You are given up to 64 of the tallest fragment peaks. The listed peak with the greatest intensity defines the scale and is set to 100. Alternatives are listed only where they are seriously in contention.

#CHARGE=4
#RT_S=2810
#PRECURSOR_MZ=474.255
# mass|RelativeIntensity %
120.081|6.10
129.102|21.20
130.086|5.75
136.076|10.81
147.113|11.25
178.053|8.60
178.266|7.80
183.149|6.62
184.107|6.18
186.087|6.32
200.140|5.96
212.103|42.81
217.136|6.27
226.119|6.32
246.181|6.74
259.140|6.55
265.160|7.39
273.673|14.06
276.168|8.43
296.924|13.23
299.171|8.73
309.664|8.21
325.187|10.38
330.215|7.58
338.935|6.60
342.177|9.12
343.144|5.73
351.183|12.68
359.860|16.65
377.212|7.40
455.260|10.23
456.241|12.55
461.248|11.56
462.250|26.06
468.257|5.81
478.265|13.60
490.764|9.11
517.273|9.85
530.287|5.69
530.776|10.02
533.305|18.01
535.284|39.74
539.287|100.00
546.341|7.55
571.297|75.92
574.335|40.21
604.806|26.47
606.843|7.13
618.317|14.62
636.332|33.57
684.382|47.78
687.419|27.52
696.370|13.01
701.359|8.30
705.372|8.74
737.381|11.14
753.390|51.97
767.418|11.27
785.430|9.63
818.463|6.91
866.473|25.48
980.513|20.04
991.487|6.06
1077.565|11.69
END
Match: unidentified

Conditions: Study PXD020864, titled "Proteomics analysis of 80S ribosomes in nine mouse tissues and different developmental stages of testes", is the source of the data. Biological source: Mus musculus. Recorded for this sample: material: kidney; time: adult; extract: 80S ribosome (monosome) proteins. Digest: trypsin. MS2 spectra: HCD, acquired on Orbitrap Fusion Lumos.